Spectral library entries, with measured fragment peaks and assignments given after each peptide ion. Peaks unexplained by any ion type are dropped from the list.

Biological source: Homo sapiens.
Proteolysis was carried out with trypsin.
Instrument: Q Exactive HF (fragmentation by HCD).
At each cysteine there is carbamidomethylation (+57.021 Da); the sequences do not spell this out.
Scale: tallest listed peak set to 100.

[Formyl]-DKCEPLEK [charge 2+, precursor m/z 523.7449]
129.102; I=100 y1-H2O+ | 130.086; I=52 y1-NH3+ | 133.043; I=7 immonium C(cam) | 147.113; I=70 y1+ | 183.149; I=10 internal PL-CO | 211.144; I=10 internal PL | 243.134; I=5 internal LE | 254.114; I=59 b2-H2O+ |
258.145; I=52 y2-H2O+ | 272.126; I=7 b2+ | 276.156; I=38 y2+ | 290.081; I=17 internal CE | 340.186; I=24 internal EPL | 387.135; I=9 internal CEP | 389.238; I=12 y3+ | 404.159; I=5 a3+ |
414.143; I=10 b3-H2O+ | 432.154; I=12 b3+ | 443.721; I=4 y7-NH3++ | 452.235; I=9 y7++ | 468.285; I=7 y4-H2O+ | 486.292; I=81 y4+ | 500.217; I=8 internal CEPL | 514.738; I=9 precursor-H2O++ |
543.189; I=11 b4-H2O+ | 561.197; I=34 b4+ | 597.324; I=19 y5-H2O+ | 615.334; I=14 y5+ | 658.247; I=13 b5+ | 743.338; I=9 a6+ | 753.326; I=5 b6-H2O+ | 757.352; I=5 y6-H2O+ |
758.338; I=5 y6-NH3+ | 771.331; I=19 b6+ | 775.365; I=54 y6+ | 900.367; I=7 b7+
Probability correct: 90%

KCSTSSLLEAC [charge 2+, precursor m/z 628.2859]
133.043; I=18 immonium C(cam) | 173.092; I=2 internal EA-CO | 173.129; I=2 internal SL-CO | 179.049; I=100 y1+ | 183.077; I=2 internal EA-H2O | 199.180; I=1 internal LL-CO | 201.088; I=2 internal EA | 201.124; I=3 internal SL |
215.138; I=2 internal LE-CO | 227.176; I=2 internal LL | 232.076; I=2 y2-H2O+ | 243.134; I=7 internal LE | 248.069; I=2 internal CS | 250.086; I=48 y2+ | 289.134; I=2 b2+ | 314.171; I=2 internal LEA |
356.215; I=1 internal LLE | 361.117; I=7 y3-H2O+ | 373.680; I=2 b7-H2O++ | 376.168; I=1 b3+ | 379.128; I=2 y3+ | 439.222; I=1 b8++ | 492.211; I=1 y4+ | 633.269; I=4 b6-H2O+ |
651.272; I=6 b6+ | 736.364; I=3 a7+ | 746.350; I=4 b7-H2O+ | 764.361; I=26 b7+ | 859.429; I=3 b8-H2O+ | 877.446; I=14 b8+ | 988.474; I=3 b9-H2O+ | 1006.486; I=10 b9+ |
1059.521; I=2 b10-H2O+ | 1077.519; I=5 b10+
Probability correct: 99%

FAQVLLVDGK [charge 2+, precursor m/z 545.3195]
120.081; I=100 immonium F | 129.102; I=11 y1-H2O+ | 130.087; I=3 y1-NH3+ | 147.113; I=5 y1+ | 185.165; I=6 internal VL-CO | 186.123; I=5 y2-H2O+ | 187.106; I=3 y2-NH3+ | 191.118; I=51 a2+ |
199.180; I=5 internal LL-CO | 200.103; I=14 internal AQ | 200.138; I=13 internal QV-CO | 204.134; I=37 y2+ | 213.160; I=12 internal VL | 219.112; I=28 b2+ | 227.175; I=8 internal LL | 228.134; I=7 internal QV |
299.169; I=4 internal AQV | 301.151; I=6 y3-H2O+ | 319.160; I=45 y3+ | 326.244; I=11 internal VLL | 328.186; I=5 internal LVD | 341.218; I=5 internal QVL | 347.171; I=28 b3+ | 400.219; I=4 y4-H2O+ |
412.255; I=4 internal AQVL | 418.229; I=33 y4+ | 427.260; I=20 y8-H2O++ | 441.270; I=4 internal LLVD | 446.240; I=5 b4+ | 454.303; I=4 internal QVLL | 531.313; I=36 y5+ | 644.397; I=44 y6+ |
743.464; I=37 y7+ | 853.512; I=3 y8-H2O+ | 854.497; I=14 y8-NH3+ | 871.519; I=12 y8+ | 886.503; I=2 b8+ | 942.564; I=11 y9+
Probability correct: 99%